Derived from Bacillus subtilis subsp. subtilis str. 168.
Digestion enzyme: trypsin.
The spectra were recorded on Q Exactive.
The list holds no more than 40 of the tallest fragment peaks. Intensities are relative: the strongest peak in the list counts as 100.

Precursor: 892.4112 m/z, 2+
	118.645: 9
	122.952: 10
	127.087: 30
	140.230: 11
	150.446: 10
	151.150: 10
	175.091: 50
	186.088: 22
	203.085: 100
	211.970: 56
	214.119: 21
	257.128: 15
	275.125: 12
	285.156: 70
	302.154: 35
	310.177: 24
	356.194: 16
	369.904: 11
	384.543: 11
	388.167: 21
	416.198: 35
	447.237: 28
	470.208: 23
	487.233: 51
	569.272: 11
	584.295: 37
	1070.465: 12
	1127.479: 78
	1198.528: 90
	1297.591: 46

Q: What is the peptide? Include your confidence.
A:
- AMVNAVAGANEGDHHYK, 99%

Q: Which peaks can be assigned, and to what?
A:
ion	m/z
a2	175.091
internal NA	186.088
b2	203.085
internal VN	214.119
internal HH	275.125
internal VNA	285.156
b3	302.154
y2	310.177
internal NAVA	356.194
b4	416.198
y3	447.237
b5-17	470.208
b5	487.233
b6-17	569.272
y4	584.295
y9	1070.465
y10	1127.479
y11	1198.528
y12	1297.591

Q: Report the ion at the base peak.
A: Ion: b2. m/z: 203.085. Corresponds to the first 2 residues (AM), charge 1+.

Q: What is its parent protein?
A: Proline--tRNA ligase (proS, O31755), residues 352 to 368.

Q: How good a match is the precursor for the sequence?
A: Expected m/z 892.4127; deviation -1.6 ppm.